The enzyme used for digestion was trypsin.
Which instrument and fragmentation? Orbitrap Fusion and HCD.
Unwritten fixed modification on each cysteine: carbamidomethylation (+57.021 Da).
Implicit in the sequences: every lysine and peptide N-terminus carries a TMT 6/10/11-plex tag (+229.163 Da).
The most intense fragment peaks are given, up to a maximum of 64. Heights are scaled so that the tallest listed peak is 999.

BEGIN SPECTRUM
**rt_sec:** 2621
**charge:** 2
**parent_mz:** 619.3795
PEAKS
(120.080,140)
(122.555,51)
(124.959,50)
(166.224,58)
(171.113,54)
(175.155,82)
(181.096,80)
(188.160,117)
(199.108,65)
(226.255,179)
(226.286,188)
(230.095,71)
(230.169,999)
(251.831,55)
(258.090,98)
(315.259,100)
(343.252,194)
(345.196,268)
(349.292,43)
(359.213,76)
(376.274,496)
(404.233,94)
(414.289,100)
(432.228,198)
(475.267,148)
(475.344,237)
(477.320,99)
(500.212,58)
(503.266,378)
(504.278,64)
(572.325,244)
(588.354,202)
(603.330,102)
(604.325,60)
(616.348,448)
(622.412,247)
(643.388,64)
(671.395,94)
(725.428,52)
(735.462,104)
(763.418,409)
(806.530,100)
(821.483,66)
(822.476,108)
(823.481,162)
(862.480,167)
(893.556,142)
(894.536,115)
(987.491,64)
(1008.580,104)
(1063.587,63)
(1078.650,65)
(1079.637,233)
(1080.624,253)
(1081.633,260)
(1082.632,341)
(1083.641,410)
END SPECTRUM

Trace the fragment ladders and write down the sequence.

The neutral mass of the precursor (m/z 619.3795, 2+) is 1236.744 Da.

The y ions, taken from the C-terminus, build up from water plus a proton (19.018):
y1 376.274: +357.256 = K(+229.16)
y2 475.344: +99.070 = V
y3 622.412: +147.068 = F
y5 806.530: +184.118 = perhaps A + L/I (order unknown)
y6 893.556: +87.026 = S
Interval from the last y ion to the full peptide (MH+): 344.20 = D with the terminal +229.16

The b series goes from the N-terminus, and its starting value is a proton (1.007):
b1 345.196: +344.189 = D with the terminal +229.16
b2 432.228: +87.032 = S
b3 503.266: +71.038 = A
b4 616.348: +113.082 = L/I
b5 763.418: +147.070 = F
b6 862.480: +99.062 = V
Last b ion to MH+ minus water: 357.26 = K(+229.16)

matched_peptide = DSALFVK; calculated_mass = 1236.748 Da. The ladders do not distinguish L from I.

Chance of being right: 0.99
Peak labels:
376.27  y1
475.34  y2
622.41  y3
806.53  y5
893.56  y6
345.20  b1
432.23  b2
503.27  b3
616.35  b4
763.42  b5
862.48  b6
404.23  a2
475.27  a3
588.35  a4
120.08  immonium F
230.17  whole tag